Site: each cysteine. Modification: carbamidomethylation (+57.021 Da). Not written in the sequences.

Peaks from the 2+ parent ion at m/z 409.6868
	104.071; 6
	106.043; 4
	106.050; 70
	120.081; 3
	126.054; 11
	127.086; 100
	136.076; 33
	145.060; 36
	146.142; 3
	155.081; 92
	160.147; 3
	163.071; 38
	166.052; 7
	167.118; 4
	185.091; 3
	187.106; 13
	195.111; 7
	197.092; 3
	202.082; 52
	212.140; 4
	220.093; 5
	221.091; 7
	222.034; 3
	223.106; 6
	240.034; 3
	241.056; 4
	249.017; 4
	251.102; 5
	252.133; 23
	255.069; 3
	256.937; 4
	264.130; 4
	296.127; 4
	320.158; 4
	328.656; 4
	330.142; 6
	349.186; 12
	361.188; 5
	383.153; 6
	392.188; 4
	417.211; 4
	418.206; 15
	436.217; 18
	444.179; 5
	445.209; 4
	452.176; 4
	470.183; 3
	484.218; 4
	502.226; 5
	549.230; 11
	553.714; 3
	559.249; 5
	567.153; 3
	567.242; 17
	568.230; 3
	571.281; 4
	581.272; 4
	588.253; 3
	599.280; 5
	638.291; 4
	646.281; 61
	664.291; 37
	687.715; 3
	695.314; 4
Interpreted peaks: 106.050 -> y1, 127.086 -> a2, 136.076 -> immonium Y, 145.060 -> y2-H2O, 155.081 -> b2, 163.071 -> y2, 167.118 -> internal-PP-CO, 185.091 -> internal-PS, 195.111 -> internal-PP, 202.082 -> y3-H2O, 220.093 -> y3, 221.091 -> internal-YG, 223.106 -> internal-SY-CO, 251.102 -> internal-SY, 252.133 -> b3, 349.186 -> b4, 383.153 -> y4, 418.206 -> b5-H2O, 436.217 -> b5, 445.209 -> internal-PPSY, 452.176 -> y5-H2O, 470.183 -> y5, 502.226 -> internal-PPSYG, 549.230 -> y6-H2O, 559.249 -> internal-PPSYGG, 567.242 -> y6, 581.272 -> b6-H2O, 599.280 -> b6, 638.291 -> b7-H2O, 646.281 -> y7-H2O, 664.291 -> y7, 695.314 -> b8-H2O
Best match: GPPPSYGGS, probability 0.99
Modifications: none; Chemical formula: C36H51N9O13; Calculated mass: 817.3606 Da; Precursor mass error: -1.9 ppm; Bonds covered: 7 of 8; Residues the ladder does not order: G1-P2

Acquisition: The specimen is from Homo sapiens. Recorded for this sample: material: colorectal tissue, microdissected cells (FFPE); clinical group: normal mucosa. Fragmentation method: HCD.